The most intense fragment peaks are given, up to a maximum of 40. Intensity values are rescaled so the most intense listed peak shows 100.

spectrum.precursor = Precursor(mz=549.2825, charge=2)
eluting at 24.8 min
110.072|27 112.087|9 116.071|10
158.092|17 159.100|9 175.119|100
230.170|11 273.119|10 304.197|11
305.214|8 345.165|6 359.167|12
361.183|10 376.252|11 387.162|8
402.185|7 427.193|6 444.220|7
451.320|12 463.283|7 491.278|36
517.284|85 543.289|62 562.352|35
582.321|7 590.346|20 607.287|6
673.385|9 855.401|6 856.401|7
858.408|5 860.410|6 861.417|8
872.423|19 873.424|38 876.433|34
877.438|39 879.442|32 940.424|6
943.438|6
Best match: (+304.21)-ADVM(+15.99)ADR
Assignment confidence: probable, 95%
Not ruled out: none
Mods: a TMTpro tag on the N-terminus and oxidation on M4
Theoretical neutral mass: 1096.5507 Da
Matched intensity: 57%
Bonds covered: 5 of 6
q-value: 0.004
Species: Homo sapiens
Measured neutral mass: 1096.550 Da
Ion assignments:
112.09	immonium R-NH3
158.09	y_1-NH3
175.12	y_1
273.12	y_2-NH3
305.21	whole tag
361.18	y_3
376.25	b_1
444.22	y_4-CH4SO
463.28	a_2
491.28	b_2
517.28	precursor-CH4SO++
543.29	y_5-CH4SO
562.35	a_3
590.35	b_3
607.29	y_5
673.39	b_4-CH4SO

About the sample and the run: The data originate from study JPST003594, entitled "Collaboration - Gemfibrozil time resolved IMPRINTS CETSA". The sample derives from Homo sapiens. The proteins had been digested by trypsin. The spectra come from Q Exactive, and fragmentation was by HCD.